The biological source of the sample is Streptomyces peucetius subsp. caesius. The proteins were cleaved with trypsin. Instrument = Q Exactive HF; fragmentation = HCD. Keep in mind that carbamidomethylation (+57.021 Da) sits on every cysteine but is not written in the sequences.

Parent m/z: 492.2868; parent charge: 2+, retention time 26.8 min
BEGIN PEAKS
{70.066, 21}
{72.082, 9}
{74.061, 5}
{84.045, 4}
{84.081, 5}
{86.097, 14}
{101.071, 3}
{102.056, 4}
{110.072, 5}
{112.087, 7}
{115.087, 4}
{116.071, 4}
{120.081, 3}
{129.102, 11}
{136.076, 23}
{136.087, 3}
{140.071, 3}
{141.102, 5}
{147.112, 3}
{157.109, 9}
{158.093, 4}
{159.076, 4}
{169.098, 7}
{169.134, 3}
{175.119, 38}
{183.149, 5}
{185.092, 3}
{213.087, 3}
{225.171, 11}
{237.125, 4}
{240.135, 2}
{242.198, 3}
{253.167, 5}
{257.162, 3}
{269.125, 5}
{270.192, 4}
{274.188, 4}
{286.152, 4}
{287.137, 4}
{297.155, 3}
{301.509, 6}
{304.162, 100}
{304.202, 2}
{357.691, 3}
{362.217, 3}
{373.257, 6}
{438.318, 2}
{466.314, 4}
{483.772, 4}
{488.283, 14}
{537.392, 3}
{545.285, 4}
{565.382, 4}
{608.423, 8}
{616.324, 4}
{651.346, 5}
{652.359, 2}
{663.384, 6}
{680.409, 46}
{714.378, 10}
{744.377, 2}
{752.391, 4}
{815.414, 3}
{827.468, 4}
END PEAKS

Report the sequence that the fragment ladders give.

The neutral mass is 982.559 Da for the 2+ precursor at m/z 492.2868.

y ions: C-terminus first, starting mass water plus a proton (19.018):
y1 175.119: +156.101 = R
y2 304.162: +129.043 = E
y 714.378: +410.216 = a gap, not read here
y 827.468: +113.090 = L/I
Step from the last y ion to MH+: 156.10 = R

We read the b series from the N-terminus, starting from a proton (1.007):
b2 270.192: +269.185 = a gap (could be L/I + R, in either order)
b4 466.314: +196.122 = a gap (could be P + V, in either order)
b5 565.382: +99.068 = V
b6 680.409: +115.027 = D
The whole peptide (MH+ - H2O) lies 285.15 above the last b ion, matching a gap (could be E + R, or V + W, in either order)

From these steps alone: RL[gap 196.122]VDER. Read L as L or I.

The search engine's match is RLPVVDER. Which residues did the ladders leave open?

Gap 196.122 -> PV (196.121)
Total: 982.556 Da calculated, 982.559 Da from the precursor.

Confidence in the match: 0.99
Annotation: [(175.119, "y1"), (304.162, "y2"), (714.378, "y6"), (357.691, "y6^2"), (827.468, "y7"), (270.192, "b2"), (466.314, "b4"), (565.382, "b5"), (680.409, "b6"), (157.109, "y1-18"), (158.093, "y1-17"), (286.152, "y2-18"), (287.137, "y2-17"), (253.167, "b2-17"), (274.188, "b5-18^2"), (663.384, "b6-17"), (242.198, "a2"), (438.318, "a4"), (483.772, "p-17^2"), (70.066, "immonium P"), (72.082, "immonium V"), (84.045, "immonium E-18"), (86.097, "immonium L/I"), (102.056, "immonium E"), (112.087, "immonium R-17")]